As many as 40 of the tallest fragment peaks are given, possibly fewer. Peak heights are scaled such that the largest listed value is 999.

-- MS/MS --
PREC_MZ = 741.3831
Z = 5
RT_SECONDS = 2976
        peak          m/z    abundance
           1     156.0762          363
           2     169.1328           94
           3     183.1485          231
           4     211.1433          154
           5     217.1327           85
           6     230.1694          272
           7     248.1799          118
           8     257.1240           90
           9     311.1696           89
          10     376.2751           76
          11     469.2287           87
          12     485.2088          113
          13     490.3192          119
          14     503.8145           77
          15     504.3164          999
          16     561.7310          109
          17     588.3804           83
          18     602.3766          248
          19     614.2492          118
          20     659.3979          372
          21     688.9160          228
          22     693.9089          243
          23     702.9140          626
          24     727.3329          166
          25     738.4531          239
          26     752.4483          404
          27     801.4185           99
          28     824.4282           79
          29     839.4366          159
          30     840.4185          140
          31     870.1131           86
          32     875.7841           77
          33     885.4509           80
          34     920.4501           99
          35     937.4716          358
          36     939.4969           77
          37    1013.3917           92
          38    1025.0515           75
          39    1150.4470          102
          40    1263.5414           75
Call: [TMT6plex]-LGSYK[TMT6plex]PVNSVPFEDGHTDNHLPLLENNTH
Estimated confidence: 99%
Modifications: a TMT 6/10/11-plex tag on the N-terminus and a TMT 6/10/11-plex tag on K5 | Elemental formula: C159[13C]8H254N42[15N]2O51 | Mass error: -1.4 ppm | Bonds covered: 15 of 28 | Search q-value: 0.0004 | Protein's organism: Homo sapiens | Neutral mass: 3701.879 Da | Residues the ladder does not order: L1-K5, P6-V7, P11-G15, H16-D18, H20-L21
Peaks accounted for: [(156.08, "y1"), (183.15, "int(LP-CO)"), (211.14, "int(LP)"), (230.17, "cleaved tag"), (257.12, "y2"), (311.17, "int(PVN)"), (485.21, "y4"), (504.32, "b5++"), (602.38, "b7++"), (614.25, "y5"), (659.40, "b8++"), (693.91, "b9-H2O++"), (702.91, "b9++"), (727.33, "y6"), (752.45, "b10++"), (801.42, "b18+++"), (839.44, "b19+++"), (840.42, "y7"), (920.45, "y8-NH3"), (937.47, "y8"), (1025.05, "b15++")]

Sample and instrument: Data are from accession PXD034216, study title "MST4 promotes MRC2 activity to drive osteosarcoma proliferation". Species sampled: Homo sapiens. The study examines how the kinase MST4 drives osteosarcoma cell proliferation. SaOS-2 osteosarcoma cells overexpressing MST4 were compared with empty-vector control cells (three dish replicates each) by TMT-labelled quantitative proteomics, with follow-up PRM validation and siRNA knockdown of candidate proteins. Cell pellets lysed in SDT buffer, FASP trypsin digestion, TMT 6-plex labelling, high-pH reverse-phase fractionation, nanoLC C18 separation, Orbitrap data-dependent top10 HCD acquisition in positive mode. Sample details: strain: SaOS-2; material: osteosarcoma cells; tmt mix: MST4 overexpression and empty vector control, three replicates each. The proteins underwent trypsin digestion. Mass spectrometer: Orbitrap Fusion. Fragmentation method: HCD.